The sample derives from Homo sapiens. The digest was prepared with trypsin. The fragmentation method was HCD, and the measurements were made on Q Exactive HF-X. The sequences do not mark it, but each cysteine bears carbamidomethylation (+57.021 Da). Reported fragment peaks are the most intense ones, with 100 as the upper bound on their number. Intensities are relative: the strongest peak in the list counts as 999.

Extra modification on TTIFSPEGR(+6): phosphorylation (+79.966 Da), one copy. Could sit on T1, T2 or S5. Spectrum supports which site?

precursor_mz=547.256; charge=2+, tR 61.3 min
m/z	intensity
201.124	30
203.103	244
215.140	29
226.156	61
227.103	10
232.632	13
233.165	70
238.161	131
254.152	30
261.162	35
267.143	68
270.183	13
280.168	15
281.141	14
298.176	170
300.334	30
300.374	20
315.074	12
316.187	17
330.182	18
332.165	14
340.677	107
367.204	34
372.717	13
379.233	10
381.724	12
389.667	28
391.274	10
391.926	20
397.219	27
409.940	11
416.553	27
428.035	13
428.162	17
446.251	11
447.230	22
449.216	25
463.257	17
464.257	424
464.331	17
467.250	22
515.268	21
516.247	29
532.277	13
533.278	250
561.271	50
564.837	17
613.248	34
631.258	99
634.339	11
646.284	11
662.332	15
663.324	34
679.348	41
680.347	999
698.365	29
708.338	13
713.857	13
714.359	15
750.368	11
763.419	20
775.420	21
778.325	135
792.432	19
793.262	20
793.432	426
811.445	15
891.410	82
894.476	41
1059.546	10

Judged by b2 at 203.103, y5 at 631.258 and y6 at 778.325, the fit is to S5 and not to T2. Placement on S5 fits b2 at 203.103, y5 at 631.258 and y6 at 778.325; placement on T1 does not. Site: S5. Peptide: TTIFS(ph)PEGR(+6).

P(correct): 0.99
Ion assignments: y6-H3PO4 at 680.35 | y7-H3PO4 at 793.43 | y4 at 464.26 | y5-H3PO4 at 533.28 | b2 at 203.10 | b3-H2O at 298.18 | y6 at 778.33 | y2 at 238.16 | y6-H3PO4++ at 340.68 | y5 at 631.26 | y7 at 891.41 | internal-IF-CO at 233.17 | y5-H3PO4++ at 267.14 | y8-H3PO4 at 894.48 | internal-IF at 261.16 | y3 at 367.20 | y5-H2O at 613.25 | internal-TI at 215.14 | y6++ at 389.67 | y7-H3PO4++ at 397.22 | y4-NH3 at 447.23 | b3 at 316.19 | b4 at 463.26 | internal-IFS(ph) at 428.16 | y4++ at 232.63 | b5-H3PO4 at 532.28 | internal-FS(ph) at 315.07 | y4-H2O at 446.25 | internal-PE at 227.10